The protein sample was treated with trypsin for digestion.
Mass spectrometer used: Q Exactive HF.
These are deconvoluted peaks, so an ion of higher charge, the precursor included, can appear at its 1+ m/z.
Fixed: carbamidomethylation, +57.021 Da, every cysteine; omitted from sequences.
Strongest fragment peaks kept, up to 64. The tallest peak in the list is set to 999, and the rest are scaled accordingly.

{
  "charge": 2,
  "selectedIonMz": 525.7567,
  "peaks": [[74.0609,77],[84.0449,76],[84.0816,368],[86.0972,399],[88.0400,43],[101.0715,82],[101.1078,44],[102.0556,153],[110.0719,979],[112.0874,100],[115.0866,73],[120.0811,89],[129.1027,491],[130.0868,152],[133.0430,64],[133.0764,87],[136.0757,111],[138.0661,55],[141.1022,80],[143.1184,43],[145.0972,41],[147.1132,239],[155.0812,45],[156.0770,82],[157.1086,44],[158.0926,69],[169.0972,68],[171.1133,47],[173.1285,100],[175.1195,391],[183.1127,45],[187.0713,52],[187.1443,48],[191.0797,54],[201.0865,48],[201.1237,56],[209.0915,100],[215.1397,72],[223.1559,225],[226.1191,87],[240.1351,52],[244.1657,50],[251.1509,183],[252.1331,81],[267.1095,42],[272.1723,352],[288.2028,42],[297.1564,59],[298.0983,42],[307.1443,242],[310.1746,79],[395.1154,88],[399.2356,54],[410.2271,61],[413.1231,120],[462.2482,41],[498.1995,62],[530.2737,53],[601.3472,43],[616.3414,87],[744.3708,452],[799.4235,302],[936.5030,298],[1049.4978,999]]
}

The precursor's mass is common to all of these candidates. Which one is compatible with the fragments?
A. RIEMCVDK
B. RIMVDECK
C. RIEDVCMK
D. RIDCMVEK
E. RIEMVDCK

RIEMVDCK, listed as E. The number of matched b and y ions is 3 for A, 3 for B, 2 for C, 1 for D and 5 for E.

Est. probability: 99%
Matched peaks:
84.0449,immonium E-H2O
84.0816,immonium K-NH3
86.0972,immonium L/I
88.0400,immonium D
101.1078,immonium K
102.0556,immonium E
112.0874,immonium R-NH3
129.1027,y1-H2O
130.0868,y1-NH3
133.0430,immonium C(cam)
147.1132,y1
307.1443,y2
399.2356,b3
530.2737,b4
744.3708,b6